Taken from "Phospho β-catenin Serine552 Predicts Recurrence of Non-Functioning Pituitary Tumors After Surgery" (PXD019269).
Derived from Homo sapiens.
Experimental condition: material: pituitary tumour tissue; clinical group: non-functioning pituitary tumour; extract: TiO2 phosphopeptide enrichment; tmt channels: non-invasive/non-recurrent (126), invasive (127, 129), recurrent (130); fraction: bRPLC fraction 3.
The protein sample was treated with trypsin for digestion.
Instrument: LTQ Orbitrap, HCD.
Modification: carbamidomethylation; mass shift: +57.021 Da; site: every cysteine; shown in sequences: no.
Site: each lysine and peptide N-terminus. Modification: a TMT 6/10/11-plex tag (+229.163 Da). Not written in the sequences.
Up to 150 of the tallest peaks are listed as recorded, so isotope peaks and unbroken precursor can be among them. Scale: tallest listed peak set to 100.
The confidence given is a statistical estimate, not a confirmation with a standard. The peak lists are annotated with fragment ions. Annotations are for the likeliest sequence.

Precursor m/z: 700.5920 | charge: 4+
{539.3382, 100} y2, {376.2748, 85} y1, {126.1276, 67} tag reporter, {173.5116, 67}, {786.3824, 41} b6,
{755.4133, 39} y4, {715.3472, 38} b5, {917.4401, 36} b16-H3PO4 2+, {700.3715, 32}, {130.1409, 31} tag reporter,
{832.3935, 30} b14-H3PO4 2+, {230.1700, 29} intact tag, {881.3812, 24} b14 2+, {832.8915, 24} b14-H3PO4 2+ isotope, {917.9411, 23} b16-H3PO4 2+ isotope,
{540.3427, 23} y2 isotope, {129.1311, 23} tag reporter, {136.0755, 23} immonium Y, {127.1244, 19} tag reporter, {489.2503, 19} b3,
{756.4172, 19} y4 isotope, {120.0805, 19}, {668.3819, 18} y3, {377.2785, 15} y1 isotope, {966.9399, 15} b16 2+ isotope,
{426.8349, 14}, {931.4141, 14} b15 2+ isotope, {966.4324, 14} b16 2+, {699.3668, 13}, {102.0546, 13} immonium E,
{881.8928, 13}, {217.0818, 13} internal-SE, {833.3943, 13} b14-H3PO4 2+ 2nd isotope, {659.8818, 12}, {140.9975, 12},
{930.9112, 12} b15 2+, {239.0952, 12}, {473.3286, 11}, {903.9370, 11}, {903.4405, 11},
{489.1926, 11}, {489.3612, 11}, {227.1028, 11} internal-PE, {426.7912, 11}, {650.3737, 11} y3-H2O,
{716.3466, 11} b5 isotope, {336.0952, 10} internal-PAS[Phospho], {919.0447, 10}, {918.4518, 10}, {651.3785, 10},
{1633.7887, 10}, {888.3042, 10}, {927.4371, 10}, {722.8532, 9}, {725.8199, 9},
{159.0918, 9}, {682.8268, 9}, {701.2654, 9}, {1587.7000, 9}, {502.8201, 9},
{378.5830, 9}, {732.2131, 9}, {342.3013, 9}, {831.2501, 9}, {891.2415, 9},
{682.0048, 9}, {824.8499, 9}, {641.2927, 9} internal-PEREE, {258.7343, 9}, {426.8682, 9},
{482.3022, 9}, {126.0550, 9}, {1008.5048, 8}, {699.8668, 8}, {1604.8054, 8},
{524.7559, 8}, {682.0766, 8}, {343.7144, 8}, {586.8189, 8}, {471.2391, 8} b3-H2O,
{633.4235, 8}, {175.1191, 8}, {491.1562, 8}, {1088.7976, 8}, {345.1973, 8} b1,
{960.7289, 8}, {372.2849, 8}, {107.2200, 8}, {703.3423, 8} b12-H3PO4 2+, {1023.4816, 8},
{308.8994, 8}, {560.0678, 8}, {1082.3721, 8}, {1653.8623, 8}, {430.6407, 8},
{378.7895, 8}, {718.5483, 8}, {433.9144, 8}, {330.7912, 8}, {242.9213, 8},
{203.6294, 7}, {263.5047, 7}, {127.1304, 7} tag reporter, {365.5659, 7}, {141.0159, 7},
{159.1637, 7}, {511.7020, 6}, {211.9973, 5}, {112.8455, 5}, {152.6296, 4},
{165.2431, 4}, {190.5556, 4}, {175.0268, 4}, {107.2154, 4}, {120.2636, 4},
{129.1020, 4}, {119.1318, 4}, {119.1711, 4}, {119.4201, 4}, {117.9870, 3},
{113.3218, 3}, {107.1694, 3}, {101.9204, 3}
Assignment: DGSPEAPAS[Phospho]PEREEVALSEYK
Chance of being right: 99%
Modifications: phosphorylation on S9
Molecular formula: C112[13C]8H190N27[15N]2O45P
Calculated mass: 2798.3417 Da
Precursor mass error: -1.0 ppm
Share of listed intensity explained: 53%
Source protein: Microtubule-associated protein 2 (MAP2, P11137)
Protein's organism: Homo sapiens
Neutral mass: 2798.339 Da
Residues whose order the peaks leave open: G2-S3, P4-E5, P7-E14